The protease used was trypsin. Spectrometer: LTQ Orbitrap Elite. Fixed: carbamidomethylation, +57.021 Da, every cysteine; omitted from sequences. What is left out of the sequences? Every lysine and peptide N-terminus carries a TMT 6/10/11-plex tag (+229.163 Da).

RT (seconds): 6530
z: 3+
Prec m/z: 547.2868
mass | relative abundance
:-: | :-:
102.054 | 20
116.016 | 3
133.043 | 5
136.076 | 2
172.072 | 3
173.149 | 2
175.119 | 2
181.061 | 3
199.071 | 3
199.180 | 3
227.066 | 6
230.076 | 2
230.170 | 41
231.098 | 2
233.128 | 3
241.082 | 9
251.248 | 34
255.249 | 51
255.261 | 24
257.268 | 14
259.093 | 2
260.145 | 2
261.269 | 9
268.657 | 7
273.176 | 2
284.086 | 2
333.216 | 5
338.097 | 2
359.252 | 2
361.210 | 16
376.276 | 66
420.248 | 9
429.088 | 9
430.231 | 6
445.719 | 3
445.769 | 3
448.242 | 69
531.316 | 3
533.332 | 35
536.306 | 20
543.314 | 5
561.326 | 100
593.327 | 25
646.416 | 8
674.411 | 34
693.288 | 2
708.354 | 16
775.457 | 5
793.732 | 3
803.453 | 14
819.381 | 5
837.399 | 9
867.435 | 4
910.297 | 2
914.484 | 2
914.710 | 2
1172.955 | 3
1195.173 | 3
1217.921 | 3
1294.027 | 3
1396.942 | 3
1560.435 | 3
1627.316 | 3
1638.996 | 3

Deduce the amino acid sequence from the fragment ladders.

The precursor is at m/z 547.2868, its charge is 3+, and its neutral mass is 1638.839 Da.

With water plus a proton (19.018) as the starting point, the y ladder from the C-terminus reads:
y1 376.276: +357.258 = K(+229.16)
y2 536.306: +160.030 = C(+57.02)
y3 593.327: +57.021 = G
y4 708.354: +115.027 = D
y5 837.399: +129.045 = E
Difference between MH+ and the last y ion: 802.45 = a gap, not read here

From a start of one proton (1.007), the b ions read from the N-terminal end:
b1 361.210: +360.203 = M with the terminal +229.16
b2 448.242: +87.032 = S
b3 561.326: +113.084 = L/I
b4 674.411: +113.085 = L/I
b5 803.453: +129.042 = E

With a calculated mass of 1638.836 Da, MSLIEEDGCK is the matched peptide. The masses do not tell L from I, so that choice is not read from the ladders.

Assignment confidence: very strong
What each peak is:
- y1, 376.276
- y2, 536.306
- y2^2+, 268.657
- y3, 593.327
- y4, 708.354
- y5, 837.399
- b1, 361.210
- b2, 448.242
- b3, 561.326
- b4, 674.411
- b5, 803.453
- y1-NH3, 359.252
- y2-NH3^2+, 260.145
- y5-H2O, 819.381
- b2-H2O, 430.231
- b3-H2O, 543.314
- b6-H2O, 914.484
- a1, 333.216
- a2, 420.248
- a3, 533.332
- a4, 646.416
- a5, 775.457
- int. EE-CO, 231.098
- int. EE-H2O, 241.082
- int. EE, 259.093
- imm. E, 102.054
- imm. C(cam), 133.043
- cleaved tag, 230.170